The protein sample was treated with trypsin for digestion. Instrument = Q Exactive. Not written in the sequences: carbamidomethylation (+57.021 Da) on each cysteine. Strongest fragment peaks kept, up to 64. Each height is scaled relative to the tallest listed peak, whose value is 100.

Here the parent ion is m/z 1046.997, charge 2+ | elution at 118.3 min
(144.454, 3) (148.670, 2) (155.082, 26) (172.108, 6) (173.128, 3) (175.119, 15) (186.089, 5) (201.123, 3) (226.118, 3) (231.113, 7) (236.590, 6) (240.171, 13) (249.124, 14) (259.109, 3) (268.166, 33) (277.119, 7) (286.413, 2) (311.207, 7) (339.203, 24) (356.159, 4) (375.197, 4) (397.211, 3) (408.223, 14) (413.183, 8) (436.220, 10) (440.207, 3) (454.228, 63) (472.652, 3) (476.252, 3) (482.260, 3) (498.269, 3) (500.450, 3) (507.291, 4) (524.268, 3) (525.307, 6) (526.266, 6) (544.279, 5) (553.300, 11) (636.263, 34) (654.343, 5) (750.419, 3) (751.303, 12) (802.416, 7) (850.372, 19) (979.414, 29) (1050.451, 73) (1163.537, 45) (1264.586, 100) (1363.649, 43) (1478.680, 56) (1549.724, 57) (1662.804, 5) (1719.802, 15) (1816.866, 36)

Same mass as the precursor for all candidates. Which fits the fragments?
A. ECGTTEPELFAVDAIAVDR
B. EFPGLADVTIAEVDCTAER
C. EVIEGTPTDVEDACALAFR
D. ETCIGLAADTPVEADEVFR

Result: B, EFPGLADVTIAEVDCTAER. Tally of matched b and y ions: 1 for A, 17 for B, 1 for C and 1 for D.

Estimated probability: 99%
Labelled peaks:
175.12: y1
375.20: y3
476.25: y4
751.30: y6
850.37: y7
979.41: y8
1050.45: y9
1163.54: y10
1264.59: y11
1363.65: y12
1478.68: y13
1549.72: y14
1662.80: y15
1719.80: y16
1816.87: y17
277.12: b2
544.28: b5
259.11: b2-H2O
356.16: b3-H2O
413.18: b4-H2O
526.27: b5-H2O
249.12: a2
155.08: internal PG
173.13: internal VT-CO
201.12: internal VT
268.17: internal PGL
339.20: internal PGLA
454.23: internal PGLAD
553.30: internal PGLADV